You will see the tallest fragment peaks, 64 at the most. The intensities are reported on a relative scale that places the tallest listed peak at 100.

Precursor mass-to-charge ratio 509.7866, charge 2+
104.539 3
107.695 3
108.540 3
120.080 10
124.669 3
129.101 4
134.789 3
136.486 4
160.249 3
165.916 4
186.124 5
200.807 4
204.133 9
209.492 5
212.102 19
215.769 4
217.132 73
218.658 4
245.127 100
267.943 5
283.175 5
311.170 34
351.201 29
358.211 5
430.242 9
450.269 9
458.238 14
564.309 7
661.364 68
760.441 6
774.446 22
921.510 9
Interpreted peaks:
120.08  F immonium
129.10  y1-H2O
186.12  y2-H2O
204.13  y2
212.10  internal-PN
217.13  a2
245.13  b2
311.17  internal-PNV
351.20  y3
358.21  b3
450.27  y4
458.24  internal-PNVF
564.31  y5
661.36  y6
774.45  y7
921.51  y8
Interpretation: PFIPNVFGK
Assignment confidence: 99%
Theoretical neutral mass: 1017.5648 Da; Mass error: -6.0 ppm; Explained intensity: 86%; Cleavages seen: 7 of 8; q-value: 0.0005; Taxon: Flavobacterium johnsoniae; Peptide ends: one end was not made by the enzyme

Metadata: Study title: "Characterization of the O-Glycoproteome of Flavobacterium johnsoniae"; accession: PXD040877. Sample: Flavobacterium johnsoniae UW101. Sample details: strain: UW101; material: soluble fraction; extract: SDS-PAGE gel bands, trypsin digest. The peptides come from proteins digested with trypsin. The mass spectrometer used for acquisition was Orbitrap Fusion Lumos.